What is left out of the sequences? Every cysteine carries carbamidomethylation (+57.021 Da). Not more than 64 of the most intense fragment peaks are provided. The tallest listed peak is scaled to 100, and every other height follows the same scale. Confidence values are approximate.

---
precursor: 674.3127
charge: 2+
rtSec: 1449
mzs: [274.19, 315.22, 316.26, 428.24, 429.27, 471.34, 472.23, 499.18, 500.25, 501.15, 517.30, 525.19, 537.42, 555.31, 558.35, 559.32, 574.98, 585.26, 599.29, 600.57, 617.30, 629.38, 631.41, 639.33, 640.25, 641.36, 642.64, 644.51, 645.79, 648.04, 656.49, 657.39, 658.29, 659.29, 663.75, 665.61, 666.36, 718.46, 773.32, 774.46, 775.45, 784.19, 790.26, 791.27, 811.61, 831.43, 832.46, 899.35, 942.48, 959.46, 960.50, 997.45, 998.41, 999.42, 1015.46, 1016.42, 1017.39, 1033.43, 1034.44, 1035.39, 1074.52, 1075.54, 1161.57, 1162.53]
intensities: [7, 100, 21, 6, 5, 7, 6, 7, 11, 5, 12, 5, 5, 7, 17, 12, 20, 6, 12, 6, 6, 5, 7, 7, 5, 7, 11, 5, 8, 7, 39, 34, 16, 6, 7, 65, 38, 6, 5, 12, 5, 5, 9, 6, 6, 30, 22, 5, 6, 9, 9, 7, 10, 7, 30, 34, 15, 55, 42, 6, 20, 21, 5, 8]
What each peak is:
274.19	b2
315.22	y3
471.34	y5
499.18	b4-H2O
500.25	b4-NH3
517.30	b4
558.35	y6
665.61	prec-H2O++
773.32	b7-NH3
774.46	y8
775.45	y8 isotope
790.26	b7
791.27	b7 isotope
831.43	y9
942.48	y10-NH3
959.46	y10
1015.46	b10-H2O
1016.42	b10-NH3
1017.39	b10-NH3 isotope
1033.43	b10
1034.44	b10 isotope
1074.52	y11
1161.57	y12
Best match: WSDQGTDSGVPAK
Confidence in the match: 99%
Next best: none close
Modified residues: none
Formula: C57H86N16O22
Theoretical neutral mass: 1346.6103 Da
Share of listed intensity explained: 54%
Bonds covered: 8 of 12
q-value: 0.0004
Termini: one end was not made by the enzyme

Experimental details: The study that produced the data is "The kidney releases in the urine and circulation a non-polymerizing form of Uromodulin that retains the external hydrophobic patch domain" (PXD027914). The biological material was derived from Homo sapiens. Sample details: method: Orbitrap Fusion Lumos, chymotrypsin digest, CID. The peptides come from proteins digested with chymotrypsin. Ion dissociation was performed by CID. Fragment masses are of low resolution, good to about 0.5 m/z.